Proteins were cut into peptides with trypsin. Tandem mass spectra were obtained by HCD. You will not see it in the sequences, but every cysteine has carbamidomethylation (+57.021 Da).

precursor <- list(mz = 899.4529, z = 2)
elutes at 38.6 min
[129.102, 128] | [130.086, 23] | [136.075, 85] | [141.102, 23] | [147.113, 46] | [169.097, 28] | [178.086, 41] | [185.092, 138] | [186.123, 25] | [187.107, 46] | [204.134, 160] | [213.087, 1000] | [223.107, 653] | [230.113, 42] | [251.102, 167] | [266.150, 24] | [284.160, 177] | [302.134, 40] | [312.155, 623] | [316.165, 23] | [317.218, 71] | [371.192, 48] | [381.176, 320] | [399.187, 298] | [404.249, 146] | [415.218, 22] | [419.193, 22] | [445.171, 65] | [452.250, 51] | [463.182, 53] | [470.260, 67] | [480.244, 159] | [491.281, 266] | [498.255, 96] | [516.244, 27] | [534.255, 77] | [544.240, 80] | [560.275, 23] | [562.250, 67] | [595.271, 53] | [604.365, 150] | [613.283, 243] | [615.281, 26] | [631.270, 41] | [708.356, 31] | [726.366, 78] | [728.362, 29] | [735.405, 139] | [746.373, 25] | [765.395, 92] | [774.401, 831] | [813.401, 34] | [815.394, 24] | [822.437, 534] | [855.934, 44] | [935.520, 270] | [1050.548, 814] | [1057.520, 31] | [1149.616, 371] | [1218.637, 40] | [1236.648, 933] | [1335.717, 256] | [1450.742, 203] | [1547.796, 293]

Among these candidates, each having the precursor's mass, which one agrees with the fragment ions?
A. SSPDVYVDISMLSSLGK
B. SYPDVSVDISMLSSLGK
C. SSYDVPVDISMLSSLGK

The peptide is SYPDVSVDISMLSSLGK (B).

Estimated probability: 99%
What each peak is: y1-H2O at 129.102, y1-NH3 at 130.086, immonium Y at 136.075, y1 at 147.113, int PD-CO at 185.092, y2-H2O at 186.123, y2-NH3 at 187.107, y2 at 204.134, int PD at 213.087, a2 at 223.107, b2 at 251.102, int DVS at 302.134, int PDV at 312.155, y3 at 317.218, int PDVS at 399.187, y4 at 404.249, int SVDI at 415.218, int SMLS at 419.193, b4-H2O at 445.171, b4 at 463.182, y5 at 491.281, int PDVSV at 498.255, a5 at 534.255, b5-H2O at 544.240, b5 at 562.250, y6 at 604.365, int PDVSVD at 613.283, b6-H2O at 631.270, y7 at 735.405, y15-H2O++ at 765.395, y15++ at 774.401, y8 at 822.437, y16++ at 855.934, y9 at 935.520, y10 at 1050.548, y11 at 1149.616, y12-H2O at 1218.637, y12 at 1236.648, y13 at 1335.717, y14 at 1450.742, y15 at 1547.796